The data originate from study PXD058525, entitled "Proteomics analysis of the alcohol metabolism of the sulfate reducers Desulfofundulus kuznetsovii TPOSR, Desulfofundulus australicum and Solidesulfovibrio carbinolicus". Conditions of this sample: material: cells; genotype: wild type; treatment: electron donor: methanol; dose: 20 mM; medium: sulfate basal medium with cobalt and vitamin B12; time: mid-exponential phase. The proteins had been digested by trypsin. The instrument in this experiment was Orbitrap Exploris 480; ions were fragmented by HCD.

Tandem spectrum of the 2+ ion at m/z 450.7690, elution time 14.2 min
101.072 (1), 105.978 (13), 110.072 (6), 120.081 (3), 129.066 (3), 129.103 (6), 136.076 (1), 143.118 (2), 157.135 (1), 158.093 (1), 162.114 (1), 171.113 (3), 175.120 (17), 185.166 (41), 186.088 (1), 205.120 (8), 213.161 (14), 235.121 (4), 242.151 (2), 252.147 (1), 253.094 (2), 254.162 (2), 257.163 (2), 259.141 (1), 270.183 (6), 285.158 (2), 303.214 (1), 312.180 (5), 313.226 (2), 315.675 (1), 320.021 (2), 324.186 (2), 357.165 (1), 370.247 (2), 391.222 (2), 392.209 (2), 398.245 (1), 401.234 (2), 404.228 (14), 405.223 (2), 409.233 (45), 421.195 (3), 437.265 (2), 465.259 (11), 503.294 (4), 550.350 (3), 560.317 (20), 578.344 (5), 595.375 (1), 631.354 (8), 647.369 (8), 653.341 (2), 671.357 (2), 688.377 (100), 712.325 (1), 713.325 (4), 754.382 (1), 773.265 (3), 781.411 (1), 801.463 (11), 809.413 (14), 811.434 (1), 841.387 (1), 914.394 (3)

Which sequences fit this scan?
VLGAGVGATR - almost certain, 99%

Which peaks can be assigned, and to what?
y(1) 175.120 | y(4) 404.228 | y(5) 503.294 | y(6) 560.317 | y(7) 631.354 | y(8) 688.377 | y(9) 801.463 | y(9)²⁺ 401.234 | b(2) 213.161 | b(3) 270.183 | b(5) 398.245 | y(1)-NH3 158.093 | y(2)-NH3 259.141 | y(8)-NH3 671.357 | a(2) 185.166 | a(5) 370.247 | int. GA-CO 101.072 | int. GA 129.066 | int. LG-CO 143.118 | int. LG 171.113 | int. GAG 186.088 | int. LGA 242.151 | int. GAGV 285.158

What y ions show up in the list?
y1, y4, y5, y6, y7, y8 and y9.

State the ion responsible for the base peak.
The peak at m/z 688.377 is the ion y(8), which here means the last 8 residues (GAGVGATR), charge 1+.

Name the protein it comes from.
Electron transfer flavoprotein alpha subunit apoprotein (SAMN02745218_00505, A0A1M4ULY6, Desulfofundulus australicus), residues 238 to 247.